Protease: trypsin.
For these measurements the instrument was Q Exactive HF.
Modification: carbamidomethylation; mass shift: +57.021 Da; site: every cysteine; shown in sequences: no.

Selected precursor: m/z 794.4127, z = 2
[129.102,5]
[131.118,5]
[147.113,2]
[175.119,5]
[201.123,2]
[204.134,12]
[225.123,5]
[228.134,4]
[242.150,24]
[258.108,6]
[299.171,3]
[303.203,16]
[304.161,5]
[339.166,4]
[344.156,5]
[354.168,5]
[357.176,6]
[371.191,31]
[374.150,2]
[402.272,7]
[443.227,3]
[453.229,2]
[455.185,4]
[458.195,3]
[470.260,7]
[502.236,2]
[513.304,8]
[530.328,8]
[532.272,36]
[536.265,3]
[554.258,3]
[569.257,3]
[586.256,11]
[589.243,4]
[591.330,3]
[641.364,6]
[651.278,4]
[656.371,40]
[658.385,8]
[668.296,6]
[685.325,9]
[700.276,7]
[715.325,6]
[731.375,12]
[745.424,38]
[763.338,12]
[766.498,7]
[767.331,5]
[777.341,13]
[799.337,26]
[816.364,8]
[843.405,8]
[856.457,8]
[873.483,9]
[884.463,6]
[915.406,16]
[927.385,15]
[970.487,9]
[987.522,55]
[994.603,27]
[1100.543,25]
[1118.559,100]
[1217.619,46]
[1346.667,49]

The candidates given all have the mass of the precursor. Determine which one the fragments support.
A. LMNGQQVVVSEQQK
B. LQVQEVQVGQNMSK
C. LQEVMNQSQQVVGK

Final answer: C, LQEVMNQSQQVVGK.

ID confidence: confident
Peak identities:
  1118.559 y10
  987.522 y9
  1346.667 y12
  1217.619 y11
  745.424 y7
  371.191 b3
  1100.543 y10-H2O
  242.150 b2
  303.203 y3
  204.134 y2
  970.487 y9-NH3
  873.483 y8
  530.328 y5
  513.304 y5-NH3
  658.385 y6
  843.405 b7
  856.457 y8-NH3
  470.260 b4
  402.272 y4
  357.176 int(QEV)
  641.364 y6-NH3
  258.108 int(QE)
  354.168 b3-NH3
  225.123 b2-NH3
  344.156 int(QSQ)
  129.102 y1-H2O
  228.134 int(QV)
  339.166 int(QEV-H2O)
  443.227 int(SQQV)
  458.195 int(NQSQ)
  374.150 int(MNQ)
  453.229 b4-NH3
  147.113 y1